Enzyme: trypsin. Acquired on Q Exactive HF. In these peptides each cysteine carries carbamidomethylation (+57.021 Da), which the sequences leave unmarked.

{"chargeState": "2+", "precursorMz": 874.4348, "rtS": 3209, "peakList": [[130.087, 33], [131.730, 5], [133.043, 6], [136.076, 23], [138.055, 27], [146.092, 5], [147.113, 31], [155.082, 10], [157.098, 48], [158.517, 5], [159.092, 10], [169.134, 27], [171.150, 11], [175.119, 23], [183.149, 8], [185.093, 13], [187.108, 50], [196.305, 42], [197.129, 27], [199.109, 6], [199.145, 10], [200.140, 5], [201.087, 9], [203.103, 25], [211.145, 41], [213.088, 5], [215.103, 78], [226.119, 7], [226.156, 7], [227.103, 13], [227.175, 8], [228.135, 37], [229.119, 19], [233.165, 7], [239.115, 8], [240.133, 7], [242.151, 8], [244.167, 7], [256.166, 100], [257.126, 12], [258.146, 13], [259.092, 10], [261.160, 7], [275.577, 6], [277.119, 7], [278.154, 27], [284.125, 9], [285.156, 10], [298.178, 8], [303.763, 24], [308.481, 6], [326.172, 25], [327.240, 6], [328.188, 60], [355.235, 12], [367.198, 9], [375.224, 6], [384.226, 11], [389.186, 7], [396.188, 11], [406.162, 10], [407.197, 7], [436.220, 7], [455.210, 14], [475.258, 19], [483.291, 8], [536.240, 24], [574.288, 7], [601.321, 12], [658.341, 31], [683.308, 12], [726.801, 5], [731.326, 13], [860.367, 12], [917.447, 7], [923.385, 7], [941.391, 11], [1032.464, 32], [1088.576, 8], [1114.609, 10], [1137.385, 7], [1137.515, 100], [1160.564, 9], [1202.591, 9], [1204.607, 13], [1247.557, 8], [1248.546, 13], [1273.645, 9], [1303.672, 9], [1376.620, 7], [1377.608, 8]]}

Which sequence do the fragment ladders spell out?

For the precursor at m/z 874.4348 in charge state 2+, the neutral mass is 1746.855 Da.

y ions: C-terminus first, starting mass water plus a proton (19.018):
y1 147.113: +128.095 = K
y2 278.154: +131.041 = M
y3 407.197: +129.043 = E
y4 536.240: +129.043 = E
y5 683.308: +147.068 = F
y7 941.391: +258.083 = maybe E + E
y9 1137.515: +196.124 = possibly P + V
The gap from the last y ion to the whole peptide (MH+) is 610.35, which corresponds to an unassigned stretch

With a proton (1.007) as the starting point, the b ladder from the N-terminus reads:
b 157.098: +156.091 = possibly R, or G + V
b 256.166: +99.068 = V
b 355.235: +99.069 = V
b 483.291: +128.056 = Q

Between the cleavages of b 483.291 and y 1137.515, by the precursor mass: 128.06 = Q

Putting the steps together: [156.091]VVQQ[196.124][258.083]FEEMK. This is not a full sequence.

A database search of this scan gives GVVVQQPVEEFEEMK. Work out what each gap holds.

- GV: calculated 156.090, observed 156.091
- PV: calculated 196.121, observed 196.124
- EE: calculated 258.085, observed 258.083
The peptide's calculated mass is 1746.850 Da.

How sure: 0.99
Interpreted peaks:
- 130.087: y1-NH3
- 147.113: y1
- 157.098: b2
- 256.166: b3
- 278.154: y2
- 326.172: int. PVE
- 327.240: a4
- 355.235: b4
- 389.186: y3-H2O
- 406.162: int. EEF
- 407.197: y3
- 483.291: b5
- 536.240: y4
- 683.308: y5
- 731.326: int. PVEEFE
- 923.385: y7-H2O
- 941.391: y7
- 1137.515: y9
- 1247.557: y10-H2O
- 1248.546: y10-NH3
- 1376.620: y11-NH3
Likely interfering peptide: DVLFLKDCVGPEVEK/2 at m/z 874.46, with b2 215.103, b3 328.188, y3 375.224, b4 475.258, y5 601.321, y6 658.341, y8 917.447, y9 1032.464, y10 1160.564, y11 1273.645